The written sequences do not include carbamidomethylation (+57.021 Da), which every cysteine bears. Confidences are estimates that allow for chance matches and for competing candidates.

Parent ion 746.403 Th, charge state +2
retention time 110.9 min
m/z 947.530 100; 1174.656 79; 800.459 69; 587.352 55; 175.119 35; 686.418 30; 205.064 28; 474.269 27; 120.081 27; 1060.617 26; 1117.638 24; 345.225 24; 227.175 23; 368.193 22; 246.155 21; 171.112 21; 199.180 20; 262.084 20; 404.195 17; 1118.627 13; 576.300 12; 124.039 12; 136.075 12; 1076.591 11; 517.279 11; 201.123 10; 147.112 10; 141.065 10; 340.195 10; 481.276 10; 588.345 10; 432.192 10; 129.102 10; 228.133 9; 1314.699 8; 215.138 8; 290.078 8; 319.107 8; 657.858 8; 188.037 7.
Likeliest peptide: IGM[+15.9949]GGLFNVLEVAR (99%)
Formula: C66H110N18O19S
Intensity explained: 79%
Backbone bonds with an ion: 12 of 13
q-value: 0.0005
Residues whose order the peaks leave open: I1-G2
Peak labels:
y1	175.119
y2	246.155
y3	345.225
y4	474.269
y5	587.352
y6	686.418
y7	800.459
y8	947.530
y9	1060.617
y10	1117.638
y11	1174.656
b2	171.112
b5	432.192
y13-CH4SO	1314.699
b5-CH4SO	368.193
b6-CH4SO	481.276
a5	404.195
GM[+15.9949] internal	205.064
GGL internal	228.133
GM[+15.9949]G internal	262.084
GM[+15.9949]GG internal	319.107
Imm-F	120.081
y5 isotope	588.345
y10 isotope	1118.627

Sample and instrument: Conditions of this sample: organism: human gut metagenome; material: feces. For digestion, trypsin was used. The experiment used Q Exactive HF as its mass spectrometer.